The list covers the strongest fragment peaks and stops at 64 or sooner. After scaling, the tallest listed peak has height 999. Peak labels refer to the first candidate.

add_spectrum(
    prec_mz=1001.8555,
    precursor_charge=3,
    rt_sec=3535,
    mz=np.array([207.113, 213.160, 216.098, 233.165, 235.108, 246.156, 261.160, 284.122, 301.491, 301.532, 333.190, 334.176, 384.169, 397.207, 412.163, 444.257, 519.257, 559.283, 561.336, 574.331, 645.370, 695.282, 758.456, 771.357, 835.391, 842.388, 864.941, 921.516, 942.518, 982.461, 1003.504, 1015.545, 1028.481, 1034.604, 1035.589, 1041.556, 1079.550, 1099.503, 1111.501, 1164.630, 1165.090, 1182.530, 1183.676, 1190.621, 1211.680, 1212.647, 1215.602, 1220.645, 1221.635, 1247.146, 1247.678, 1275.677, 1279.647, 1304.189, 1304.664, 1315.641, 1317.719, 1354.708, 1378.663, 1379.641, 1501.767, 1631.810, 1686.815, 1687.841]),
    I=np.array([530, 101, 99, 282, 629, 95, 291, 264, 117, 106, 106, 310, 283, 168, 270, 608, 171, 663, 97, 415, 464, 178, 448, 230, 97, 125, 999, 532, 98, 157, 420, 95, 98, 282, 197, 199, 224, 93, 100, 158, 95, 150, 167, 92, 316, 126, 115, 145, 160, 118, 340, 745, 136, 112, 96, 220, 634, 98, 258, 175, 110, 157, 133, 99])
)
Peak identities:
207.113,a2
213.160,int VL
216.098,int GTG
235.108,b2
246.156,y2
284.122,int PGE
334.176,b3
397.207,int PGEL
412.163,int PPGC[+57.0215]
574.331,y6
645.370,y7
758.456,y8
864.941,y17²⁺
921.516,y9
1034.604,y10
1079.550,b9
1211.680,b11-CH4SO
1212.647,y23-H2O²⁺
1215.602,b22²⁺
1220.645,y12
1221.635,y23²⁺
1247.678,a11
1275.677,b11
1317.719,y13
1354.708,b12-H2O
1631.810,y16
1686.815,b15
Suggested sequence: AYVLDTM[+15.9949]LRPVPPGC[+57.0215]PGELYIAGTGLAR (prob. 99%)
Mods: oxidation on M7 and carbamidomethylation on C15
Theoretical neutral mass: 3002.5358 Da
Precursor mass error: +3.0 ppm
Intensity explained: 56%
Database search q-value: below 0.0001
Protein: Amino acid adenylation domain-containing protein (OGH68_30815, A0ABY6IFC3)
Position in protein: 2976-3003
Precursor neutral mass: 3002.545 Da
Stretches of unproven order: A1-Y2, L4-D5, T6-R9, P10-V11, P13-C15, G17-E18, G23-L26, A27-R28

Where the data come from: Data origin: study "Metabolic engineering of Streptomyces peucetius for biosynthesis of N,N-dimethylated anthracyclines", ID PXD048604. The sample analysed here came from Streptomyces peucetius subsp. caesius. Protein digestion was performed with trypsin. Instrument: Q Exactive HF; fragmentation: HCD.